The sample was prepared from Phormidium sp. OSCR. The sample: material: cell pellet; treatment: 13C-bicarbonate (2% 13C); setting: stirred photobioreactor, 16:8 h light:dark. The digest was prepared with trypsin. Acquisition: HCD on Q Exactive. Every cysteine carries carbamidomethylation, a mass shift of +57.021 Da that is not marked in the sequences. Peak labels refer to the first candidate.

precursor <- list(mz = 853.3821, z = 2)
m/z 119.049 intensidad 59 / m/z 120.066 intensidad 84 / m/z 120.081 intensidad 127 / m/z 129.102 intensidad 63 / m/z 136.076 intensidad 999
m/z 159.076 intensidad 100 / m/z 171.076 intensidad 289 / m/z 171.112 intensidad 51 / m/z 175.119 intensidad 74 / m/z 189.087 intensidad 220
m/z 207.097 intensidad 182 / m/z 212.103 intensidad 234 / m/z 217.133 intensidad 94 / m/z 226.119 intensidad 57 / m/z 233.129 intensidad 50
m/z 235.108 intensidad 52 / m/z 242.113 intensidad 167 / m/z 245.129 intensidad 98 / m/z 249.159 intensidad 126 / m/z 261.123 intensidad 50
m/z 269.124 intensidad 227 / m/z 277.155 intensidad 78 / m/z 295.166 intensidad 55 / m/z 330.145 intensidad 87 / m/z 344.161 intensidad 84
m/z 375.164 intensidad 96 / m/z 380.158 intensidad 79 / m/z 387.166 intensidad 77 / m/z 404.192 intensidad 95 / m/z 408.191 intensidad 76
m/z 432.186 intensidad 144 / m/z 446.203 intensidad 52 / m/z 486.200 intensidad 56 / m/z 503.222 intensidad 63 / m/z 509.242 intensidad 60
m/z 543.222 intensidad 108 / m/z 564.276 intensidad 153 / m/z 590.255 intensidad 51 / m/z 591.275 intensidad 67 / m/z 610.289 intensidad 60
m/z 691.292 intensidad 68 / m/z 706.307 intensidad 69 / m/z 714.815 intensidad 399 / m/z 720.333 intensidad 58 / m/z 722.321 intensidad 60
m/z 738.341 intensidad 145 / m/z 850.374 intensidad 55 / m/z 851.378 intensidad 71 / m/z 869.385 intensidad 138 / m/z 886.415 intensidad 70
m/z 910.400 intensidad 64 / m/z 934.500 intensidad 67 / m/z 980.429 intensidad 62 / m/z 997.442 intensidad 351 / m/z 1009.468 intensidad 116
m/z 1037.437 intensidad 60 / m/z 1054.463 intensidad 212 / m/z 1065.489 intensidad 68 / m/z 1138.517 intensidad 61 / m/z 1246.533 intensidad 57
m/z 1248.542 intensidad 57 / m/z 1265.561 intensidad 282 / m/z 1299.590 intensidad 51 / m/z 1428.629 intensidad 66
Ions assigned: 120.066 y1 | 207.097 y2 | 245.129 b2 | 408.191 b3 | 509.242 b4 | 610.289 b5 | 738.341 b6 | 869.385 b7 | 997.442 b8 | 1054.463 b9 | 1265.561 b11 | 1428.629 b12 | 189.087 y2-H2O | 720.333 b6-H2O | 851.378 b7-H2O | 980.429 b8-NH3 | 1037.437 b9-NH3 | 1248.542 b11-NH3 | 217.133 a2 | 159.076 int(AS) | 212.103 int(PN) | 233.129 int(PY-CO) | 235.108 int(YA) | 261.123 int(PY) | 269.124 int(GPN) | 375.164 int(PNY) | 432.186 int(GPNY) | 446.203 int(PNYA) | 591.275 int(PYTTQ) | 722.321 int(PYTTQM) | 120.081 imm. F | 136.076 imm. Y
Proposed peptide: FPYTTQMQGPNYAST, 0.98
Precursor mass error: +2.5 ppm; Share of listed intensity explained: 61%; Backbone bonds with an ion: 12 of 14; Measured neutral mass: 1704.750 Da; Cleavage: one end was not made by the enzyme; Order taken from the database: F1-P2, P10-N11